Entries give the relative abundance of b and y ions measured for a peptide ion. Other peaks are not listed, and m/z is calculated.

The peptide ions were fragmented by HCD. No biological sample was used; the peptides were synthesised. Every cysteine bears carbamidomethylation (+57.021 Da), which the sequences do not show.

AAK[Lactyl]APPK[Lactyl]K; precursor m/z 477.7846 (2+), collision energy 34
143.081 : 0.07 "b2"
147.113 : 0.09 "y1"
271.171 : 0.02 "y4^2"
343.198 : 0.45 "b3"
347.229 : 0.07 "y2"
406.747 : 0.04 "y6^2"
414.235 : 0.04 "b4"
442.266 : 0.01 "y7^2"
444.282 : 0.25 "y3"
511.287 : 0.01 "b5"
541.334 : 1.00 "y4"
612.372 : 0.37 "y5"
812.488 : 0.07 "y6"
883.525 : 0.01 "y7"

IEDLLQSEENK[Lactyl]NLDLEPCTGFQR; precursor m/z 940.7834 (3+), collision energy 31
175.119 : 0.88 "y1"
243.134 : 0.43 "b2"
303.178 : 0.14 "y2"
358.161 : 1.00 "b3"
450.246 : 0.09 "y3"
471.245 : 0.77 "b4"
507.267 : 0.45 "y4"
584.329 : 0.35 "b5"
608.315 : 0.38 "y5"
712.388 : 0.19 "b6"
743.357 : 0.15 "b12^2"
799.420 : 0.10 "b7"
799.899 : 0.06 "b13^2"
928.462 : 0.13 "b8"
978.476 : 0.01 "b16^2"
1011.465 : 0.03 "y16^2"
1057.505 : 0.05 "b9"
1107.018 : 0.05 "b18^2"
1171.548 : 0.14 "b10"
1222.552 : 0.01 "y10"
1289.608 : 0.01 "y21^2"
1354.129 : 0.10 "y22^2"
1371.664 : 0.02 "b11"
1485.707 : 0.01 "b12"

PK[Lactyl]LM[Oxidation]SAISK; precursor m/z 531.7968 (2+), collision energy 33
147.113 : 0.62 "y1"
234.145 : 0.67 "y2"
279.651 : 0.03 "b4^2"
298.176 : 0.47 "b2"
323.167 : 0.05 "b5^2"
347.229 : 1.00 "y3"
358.686 : 0.02 "b6^2"
411.260 : 0.26 "b3"
418.266 : 0.03 "y4"
458.744 : 0.04 "b8^2"
483.270 : 0.04 "y8^2"
505.298 : 0.09 "y5"
558.296 : 0.14 "b4"
645.328 : 0.15 "b5"
652.333 : 0.05 "y6"
716.365 : 0.27 "b6"
765.417 : 0.33 "y7"
829.449 : 0.09 "b7"
965.534 : 0.16 "y8"

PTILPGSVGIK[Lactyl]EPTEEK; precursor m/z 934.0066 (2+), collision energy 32
147.113 : 0.04 "y1"
199.108 : 0.41 "b2"
276.155 : 0.07 "y2"
312.192 : 1.00 "b3"
405.198 : 0.04 "y3"
425.276 : 0.21 "b4"
506.246 : 0.05 "y4"
522.329 : 0.03 "b5"
551.785 : 0.01 "y9^2"
579.350 : 0.01 "b6"
601.319 : 0.01 "y10^2"
603.298 : 0.22 "y5"
644.835 : 0.01 "y11^2"
666.382 : 0.02 "b7"
721.872 : 0.23 "y13^2"
732.341 : 0.10 "y6"
765.451 : 0.01 "b8"
778.414 : 0.04 "y14^2"
932.457 : 0.09 "y7"
1045.541 : 0.03 "y8"
1102.563 : 0.11 "y9"
1135.672 : 0.01 "b11"
1201.631 : 0.07 "y10"
1288.663 : 0.05 "y11"
1345.685 : 0.06 "y12"
1442.737 : 0.66 "y13"
1555.821 : 0.05 "y14"
1591.858 : 0.01 "b15"
1720.900 : 0.01 "b16"
1769.953 : 0.01 "y16"

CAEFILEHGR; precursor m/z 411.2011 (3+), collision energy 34
175.119 : 0.47 "y1"
185.103 : 0.18 "y3^2"
232.075 : 0.20 "b2"
232.140 : 0.27 "y2"
306.167 : 0.12 "y5^2"
361.118 : 0.35 "b3"
362.709 : 0.04 "y6^2"
369.199 : 0.59 "y3"
436.243 : 0.03 "y7^2"
498.242 : 0.68 "y4"
508.186 : 0.06 "b4"
611.326 : 1.00 "y5"
724.410 : 0.26 "y6"
871.478 : 0.11 "y7"

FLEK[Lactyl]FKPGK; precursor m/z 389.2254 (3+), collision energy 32
147.113 : 0.59 "y1"
204.134 : 0.16 "y2"
261.160 : 0.28 "b2"
295.663 : 0.01 "b4^2"
301.187 : 1.00 "y3"
388.737 : 0.45 "y6^2"
429.282 : 0.24 "y4"
453.258 : 0.40 "y7^2"
481.771 : 0.01 "b7^2"
509.800 : 0.57 "y8^2"
576.350 : 0.44 "y5"
590.318 : 0.03 "b4"
737.387 : 0.01 "b5"
776.466 : 0.28 "y6"
905.509 : 0.05 "y7"

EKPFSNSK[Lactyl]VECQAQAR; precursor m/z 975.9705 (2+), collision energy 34
175.119 : 0.45 "y1"
246.156 : 0.22 "y2"
374.215 : 0.20 "y3"
445.252 : 0.25 "y4"
502.266 : 0.14 "b4"
573.310 : 0.21 "y5"
1506.689 : 1.00 "b12"

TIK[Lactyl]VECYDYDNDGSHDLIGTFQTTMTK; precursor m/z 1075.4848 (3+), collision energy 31
147.113 : 0.20 "y1"
215.139 : 0.23 "b2"
248.160 : 0.71 "y2"
379.201 : 0.11 "y3"
415.255 : 1.00 "b3"
480.249 : 0.08 "y4"
514.324 : 0.05 "b4"
581.296 : 0.06 "y5"
622.779 : 0.01 "b9^2"
643.366 : 0.05 "b5"
709.355 : 0.07 "y6"
790.393 : 0.02 "y14^2"
818.904 : 0.03 "y15^2"
856.423 : 0.02 "y7"
933.439 : 0.10 "y17^2"
1014.492 : 0.39 "y9"
1072.484 : 0.21 "y19^2"
1105.981 : 0.04 "b18^2"
1127.577 : 0.08 "y10"
1129.997 : 0.17 "y20^2"
1211.529 : 0.11 "y21^2"
1240.661 : 0.07 "y11"
1355.688 : 0.14 "y12"
1636.800 : 0.01 "y15"
1751.827 : 0.02 "y16"

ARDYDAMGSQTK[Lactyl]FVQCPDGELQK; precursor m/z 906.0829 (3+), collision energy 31
138.089 : 0.01 "y2^2"
147.113 : 0.81 "y1"
275.171 : 0.16 "y2"
343.172 : 0.05 "b3"
345.177 : 0.01 "y6^2"
388.255 : 0.15 "y3"
393.703 : 0.18 "y7^2"
440.685 : 0.04 "b8^2"
473.719 : 0.09 "y8^2"
506.236 : 0.06 "b4"
517.298 : 0.15 "y4"
548.230 : 0.33 "b10^2"
574.320 : 0.49 "y5"
598.754 : 0.02 "b11^2"
621.263 : 0.21 "b5"
689.346 : 0.14 "y6"
692.300 : 0.36 "b6"
698.812 : 0.12 "b12^2"
772.346 : 0.13 "b13^2"
786.399 : 1.00 "y7"
821.880 : 0.05 "b14^2"
823.340 : 0.23 "b7"
880.362 : 0.10 "b8"
885.909 : 0.04 "b15^2"
918.943 : 0.03 "y15^2"
946.430 : 0.42 "y8"
967.394 : 0.12 "b9"
1012.974 : 0.01 "y17^2"
1095.452 : 0.24 "b10"
1106.006 : 0.04 "y19^2"
1164.997 : 0.03 "b20^2"
1196.500 : 0.30 "b11"
1396.616 : 0.09 "b12"
1543.685 : 0.19 "b13"
1642.753 : 0.04 "b14"
1770.812 : 0.01 "b15"

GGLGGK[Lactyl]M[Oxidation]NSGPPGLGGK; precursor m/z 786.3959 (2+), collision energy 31
147.113 : 0.38 "y1"
204.134 : 0.16 "y2"
228.134 : 0.24 "b3"
261.156 : 0.91 "y3"
285.156 : 0.10 "b4"
374.240 : 0.14 "y4"
385.214 : 0.01 "y9^2"
431.261 : 0.15 "y5"
515.753 : 0.04 "y11^2"
522.743 : 0.01 "b11^2"
528.314 : 0.42 "y6"
542.293 : 0.12 "b6"
615.811 : 0.03 "y12^2"
625.367 : 0.83 "y7"
644.322 : 0.09 "y13^2"
672.832 : 0.03 "y14^2"
682.388 : 0.47 "y8"
689.329 : 0.03 "b7"
729.375 : 0.11 "y15^2"
757.885 : 0.02 "y16^2"
769.420 : 1.00 "y9"
803.372 : 0.09 "b8"
883.463 : 0.47 "y10"
947.425 : 0.04 "b10"
1030.499 : 0.19 "y11"
1044.478 : 0.02 "b11"
1141.531 : 0.01 "b12"
1198.552 : 0.03 "b13"
1230.615 : 0.03 "y12"
1287.636 : 0.10 "y13"
1311.636 : 0.01 "b14"
1344.658 : 0.06 "y14"
1425.679 : 0.01 "b16"

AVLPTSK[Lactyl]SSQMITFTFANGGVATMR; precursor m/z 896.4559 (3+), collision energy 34
171.113 : 0.60 "b2"
175.119 : 0.83 "y1"
284.197 : 0.18 "b3"
306.159 : 0.09 "y2"
346.181 : 0.06 "y7^2"
407.207 : 0.08 "y3"
478.244 : 0.27 "y4"
512.256 : 0.06 "y10^2"
634.334 : 0.19 "y6"
691.356 : 0.38 "y7"
769.445 : 0.12 "b7"
805.398 : 0.65 "y8"
876.436 : 1.00 "y9"
906.466 : 0.21 "b16^2"
1023.504 : 0.59 "y10"
1060.019 : 0.08 "y19^2"
1071.568 : 0.20 "b10"
1124.552 : 0.39 "y11"
1202.585 : 0.18 "y22^2"
1202.609 : 0.18 "b11"
1271.620 : 0.12 "y12"
1315.693 : 0.09 "b12"
1372.668 : 0.33 "y13"

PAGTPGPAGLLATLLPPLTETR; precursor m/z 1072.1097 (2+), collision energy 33
169.097 : 0.10 "b2"
175.119 : 0.12 "y1"
226.119 : 0.11 "b3"
276.167 : 0.13 "y2"
327.166 : 0.13 "b4"
405.209 : 0.05 "y3"
606.353 : 0.18 "y11^2"
716.394 : 0.08 "y6"
813.446 : 1.00 "y7"
819.436 : 0.08 "b10"
909.030 : 0.14 "y18^2"
926.531 : 0.16 "y8"
1039.615 : 0.14 "y9"
1140.662 : 0.27 "y10"
1211.699 : 0.32 "y11"
1324.783 : 0.30 "y12"
1330.773 : 0.10 "b15"
1437.868 : 0.13 "y13"
1494.889 : 0.14 "y14"
1565.926 : 0.07 "y15"
1662.979 : 0.12 "y16"
1817.053 : 0.16 "y18"

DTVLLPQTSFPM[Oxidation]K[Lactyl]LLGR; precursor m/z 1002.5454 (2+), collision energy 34
175.119 : 0.34 "y1"
217.082 : 0.23 "b2"
232.140 : 0.16 "y2"
316.150 : 1.00 "b3"
345.224 : 0.05 "y3"
429.234 : 0.45 "b4"
542.318 : 0.07 "b5"
731.890 : 0.12 "y12^2"
902.513 : 0.25 "y7"
1049.581 : 0.10 "y8"
1136.613 : 0.18 "y9"
1237.661 : 0.19 "y10"
1462.772 : 0.71 "y12"

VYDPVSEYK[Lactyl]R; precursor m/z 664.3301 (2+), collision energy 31
175.119 : 0.29 "y1"
263.139 : 0.20 "b2"
375.235 : 0.07 "y2"
377.690 : 0.01 "y5^2"
378.166 : 0.21 "b3"
427.224 : 0.07 "y6^2"
475.219 : 0.05 "b4"
475.751 : 0.25 "y7^2"
533.264 : 0.09 "y8^2"
538.298 : 0.10 "y3"
574.287 : 0.02 "b5"
614.796 : 0.01 "y9^2"
667.341 : 0.11 "y4"
754.373 : 0.62 "y5"
790.362 : 0.01 "b7"
853.441 : 0.09 "y6"
950.494 : 1.00 "y7"
1065.521 : 0.49 "y8"
1153.541 : 0.01 "b9"
1228.584 : 0.05 "y9"